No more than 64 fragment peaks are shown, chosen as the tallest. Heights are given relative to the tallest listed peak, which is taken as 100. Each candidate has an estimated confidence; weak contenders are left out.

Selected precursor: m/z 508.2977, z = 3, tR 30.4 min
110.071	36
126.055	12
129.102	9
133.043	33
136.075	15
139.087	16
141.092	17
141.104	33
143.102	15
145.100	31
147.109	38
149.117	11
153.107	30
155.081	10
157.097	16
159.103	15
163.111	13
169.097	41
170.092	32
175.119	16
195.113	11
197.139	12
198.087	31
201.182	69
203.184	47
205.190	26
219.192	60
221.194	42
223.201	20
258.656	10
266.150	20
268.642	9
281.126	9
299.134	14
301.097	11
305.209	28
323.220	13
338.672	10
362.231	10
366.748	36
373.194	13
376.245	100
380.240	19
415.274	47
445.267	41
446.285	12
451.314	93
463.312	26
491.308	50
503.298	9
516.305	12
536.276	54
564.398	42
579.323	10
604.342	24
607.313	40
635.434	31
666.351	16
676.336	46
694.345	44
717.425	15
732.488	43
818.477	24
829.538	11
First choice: [+304.2054]-AC[+57.0215]ASPPAIK[+304.2054]
Reliability: firm, 99%
Modified residues: an iTRAQ 8-plex tag on the N-terminus, carbamidomethylation on C2 and an iTRAQ 8-plex tag on K9 | Mass error: -5.6 ppm | Intensity explained: 40% | Precursor neutral mass: 1521.871 Da | Stretches of unproven order: none
Peak annotations: b1 (376.25), y1 (451.31), b2 (536.28), y5^2+ (415.27), b4-18 (676.34), b4 (694.35), y4 (732.49), y2 (564.40), b3 (607.31), y4^2+ (366.75), Imm-C(cam) (133.04), y3 (635.43), tag ion (305.21), internal PPA (266.15), a4 (666.35), y5 (829.54), a3 (579.32)

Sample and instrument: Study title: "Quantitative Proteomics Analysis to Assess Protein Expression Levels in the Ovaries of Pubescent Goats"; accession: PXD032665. Source species: Capra hircus. Proteolysis: trypsin. Instrument = Q Exactive HF.